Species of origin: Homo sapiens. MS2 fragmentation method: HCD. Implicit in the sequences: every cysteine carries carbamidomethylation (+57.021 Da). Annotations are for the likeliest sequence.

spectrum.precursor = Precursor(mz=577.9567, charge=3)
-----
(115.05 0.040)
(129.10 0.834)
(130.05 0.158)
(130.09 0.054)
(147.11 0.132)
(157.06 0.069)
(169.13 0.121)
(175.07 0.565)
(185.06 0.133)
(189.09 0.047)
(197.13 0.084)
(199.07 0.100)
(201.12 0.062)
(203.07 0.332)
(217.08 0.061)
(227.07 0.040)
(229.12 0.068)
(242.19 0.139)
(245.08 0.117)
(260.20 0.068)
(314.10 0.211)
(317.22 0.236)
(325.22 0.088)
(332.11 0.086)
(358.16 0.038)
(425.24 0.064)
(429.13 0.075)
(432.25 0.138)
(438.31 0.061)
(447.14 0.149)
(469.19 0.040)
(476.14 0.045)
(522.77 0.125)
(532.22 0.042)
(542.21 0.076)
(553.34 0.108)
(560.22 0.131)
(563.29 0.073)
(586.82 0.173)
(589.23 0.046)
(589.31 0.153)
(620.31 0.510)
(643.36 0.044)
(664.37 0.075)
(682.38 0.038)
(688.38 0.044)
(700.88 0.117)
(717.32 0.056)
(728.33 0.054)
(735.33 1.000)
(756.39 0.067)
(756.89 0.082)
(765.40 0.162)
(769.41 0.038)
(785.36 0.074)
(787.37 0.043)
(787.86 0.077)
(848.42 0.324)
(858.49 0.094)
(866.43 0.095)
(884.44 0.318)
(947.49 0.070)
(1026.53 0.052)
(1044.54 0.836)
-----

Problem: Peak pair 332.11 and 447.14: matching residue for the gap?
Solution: Observed 115.03, residue mass 115.03, matched to aspartate (D).

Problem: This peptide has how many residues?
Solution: Peptide length = 16 residues.

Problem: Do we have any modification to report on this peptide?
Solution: None to report.

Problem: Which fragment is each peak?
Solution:
147.11  y1 +K
260.20  y2 +I
317.22  y3 +G
432.25  y4 +D
563.29  y5 +M
620.31  y6 +G
735.33  y7 +D
848.42  y8 +I
947.49  y9 +V
1044.54  y10 +P
522.77  y10++
586.82  y11++ +K
643.36  y12++ +L
700.88  y13++ +D
765.40  y14++ +E
203.07  b2 +DS
332.11  b3 +E
447.14  b4 +D
560.22  b5 +L
785.36  b7 +KP
884.44  b8 +V
129.10  y1-H2O
130.09  y1-NH3
242.19  y2-H2O
717.32  y7-H2O
1026.53  y10-H2O
756.39  y14-H2O++
185.06  b2-H2O
314.10  b3-H2O
429.13  b4-H2O
542.21  b5-H2O
866.43  b8-H2O
728.33  b14-NH3++
175.07  a2
169.13  int(PV-CO)
189.09  int(SE-CO)
197.13  int(PV)
199.07  int(SE-H2O)
201.12  int(DL-CO)
217.08  int(SE)
227.07  int(ED-H2O)
229.12  int(DL)
245.08  int(ED)
325.22  int(KPV)
358.16  int(EDL)
425.24  int(PVID)
438.31  int(LKPV)
756.89  y14-H2O++ iso1

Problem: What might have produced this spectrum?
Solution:
1. DSEDLKPVIDGMDGIK (confidence 99%)

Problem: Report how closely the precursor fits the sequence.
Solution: Referenced to the computed m/z of 577.9538, the error is +5.0 ppm.

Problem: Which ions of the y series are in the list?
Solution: y1, y2, y3, y4, y5, y6, y7, y8, y9, y10, y11, y12, y13 and y14.

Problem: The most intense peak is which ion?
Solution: It is y7 at m/z 735.33: the last 7 residues (DGMDGIK), charge 1+.